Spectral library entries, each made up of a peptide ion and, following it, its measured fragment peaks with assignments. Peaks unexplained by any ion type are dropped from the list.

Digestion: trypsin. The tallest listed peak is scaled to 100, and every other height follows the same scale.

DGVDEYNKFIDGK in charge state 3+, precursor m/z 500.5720
204.1340=100 [y2]
129.1022=73 [y1-18]
136.0755=53 [imm Y]
319.1607=41 [y3]
614.7939=34 [y10^2]
245.0764=33 [internal DE]
120.0808=32 [imm F]
579.3126=32 [y5]
173.0554=27 [b2]
217.0814=26 [internal DE-28]
145.0605=22 [a2]
147.1125=22 [y1]
432.2441=22 [y4]
821.4482=19 [y7]
130.0862=17 [y1-17]
492.7601=17 [y8^2]
984.5129=16 [y8]
707.4059=16 [y6]
186.1233=15 [y2-18]
548.2764=12 [y9-18^2]
187.1077=12 [y2-17]
244.1291=11 [a3]
215.1027=10 [internal VD]
278.1130=10 [internal YN]
243.1444=8 [internal NK]
557.2806=8 [y9^2]
Probability correct: 99%

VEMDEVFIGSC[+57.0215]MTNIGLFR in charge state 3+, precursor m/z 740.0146
120.0810=100 [imm F]
492.2925=75 [y4]
820.4679=63 [y7]
201.1233=53 [a2]
229.1182=46 [b2]
951.5098=37 [y8]
1255.5897=37 [y11]
719.4190=34 [y6]
175.1191=28 [y1]
605.3762=24 [y5]
1111.5404=18 [y9]
344.1451=18 [internal DEV]
322.1869=17 [y2]
245.0767=17 [internal DE]
475.1865=15 [b4]
133.0431=15 [imm C(cam)]
376.1173=14 [internal EMD]
102.0555=14 [imm E]
850.3627=14 [b7]
258.1450=13 [internal IGS]
Probability correct: 99%

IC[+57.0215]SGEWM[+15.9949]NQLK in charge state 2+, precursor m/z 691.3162
1108.5101=100 [y9]
1044.5105=80 [y9-64]
129.1023=70 [y1-18]
147.1126=69 [y1]
274.1214=62 [b2]
1021.4780=47 [y8]
835.4130=43 [y6]
957.4746=27 [y8-64]
649.3315=26 [y5]
130.0862=26 [y1-17]
260.1967=26 [y2]
771.4102=25 [y6-64]
104.0531=24 [imm M]
246.1266=23 [a2]
133.0431=22 [imm C(cam)]
1268.5381=21 [y10]
Probability correct: 99%

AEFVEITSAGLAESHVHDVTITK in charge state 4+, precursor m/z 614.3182
120.0808=100 [imm F]
668.8432=70 [y12^2]
173.0919=67 [a2]
201.0866=63 [b2]
110.0714=58 [imm H]
129.1021=56 [y1-18]
753.8964=54 [y14^2]
219.1488=53 [internal FV-28]
215.1386=38 [internal IT]
147.1126=36 [y1]
248.1601=36 [y2]
247.1439=31 [internal FV]
348.1539=31 [b3]
832.9303=31 [y16^2]
229.1175=29 [internal VE]
201.1232=29 [internal VT]
883.4585=27 [y17^2]
813.4476=26 [y7]
102.0552=24 [imm E]
143.1174=22 [internal GL-28]
789.9180=20 [y15^2 13C]
130.0862=20 [y1-17]
376.1863=19 [internal EFV]
789.4155=18 [y15^2]
633.8260=17 [y11^2 13C]
242.1493=16 [internal AGL]
568.8052=16 [y10^2]
462.2896=16 [y4]
171.1126=16 [internal GL]
197.1282=15 [internal IT-18]
576.2640=15 [b5]
633.3273=15 [y11^2]
Probability correct: 99%

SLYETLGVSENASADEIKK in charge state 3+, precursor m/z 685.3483
173.1282=100 [a2]
136.0755=64 [imm Y]
1191.5823=45 [y11]
201.1230=26 [b2]
790.4291=25 [y7]
293.1124=22 [internal YE]
265.1176=21 [internal YE-28]
1347.6724=18 [y13]
975.5074=17 [y9]
129.1022=16 [y1-18]
674.3397=15 [y13^2]
861.4656=14 [y8]
376.1499=13 [internal YET-18]
394.1599=13 [internal YET]
781.4064=12 [y15^2]
187.1435=12 [internal TL-28]
730.8809=11 [y14^2]
1104.5500=11 [y10]
275.2073=10 [y2]
364.1860=10 [b3]
596.2947=10 [y11^2]
927.4564=8 [y17^2]
272.1590=8 [internal TLG]
147.1125=8 [y1]
703.3951=8 [y6]
517.3337=7 [y4]
1174.5634=7 [y11-17]
1290.6549=7 [y12]
215.1386=6 [internal TL]
845.9271=6 [y16^2]
632.3616=6 [y5]
388.2901=6 [y3]
Probability correct: 99%

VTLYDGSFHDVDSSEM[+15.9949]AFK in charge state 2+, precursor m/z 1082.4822
1050.4779=100 [precursor-64^2]
296.1960=64 [b3-18]
294.1810=39 [y2]
786.8336=37 [y14^2]
1144.4778=35 [y10]
1281.5396=34 [y11]
815.3552=32 [y7]
1217.5405=30 [y11-64]
1073.4663=29 [precursor-18^2]
365.2175=28 [y3]
1080.4821=25 [y10-64]
1349.5986=22 [b12]
129.1018=21 [y1-18]
1135.5092=20 [b10]
1029.4532=20 [y9]
201.1224=20 [b2]
925.8715=20 [y16^2]
1623.6742=19 [y15-64]
1020.4701=19 [b9]
751.3547=19 [y7-64]
930.3796=19 [y8]
754.8303=19 [y14-64^2]
1508.6514=18 [y14-64]
147.1120=18 [y1]
1234.5647=17 [b11]
982.4118=15 [y17^2]
1572.6484=15 [y14]
950.4155=15 [y17-64^2]
183.1118=15 [b2-18]
866.3828=15 [y8-64]
512.2503=14 [y4]
1428.5981=14 [y12]
448.2522=14 [y4-64]
893.8746=14 [y16-64^2]
1032.9453=14 [y18^2]
1687.6649=13 [y15]
Probability correct: 99%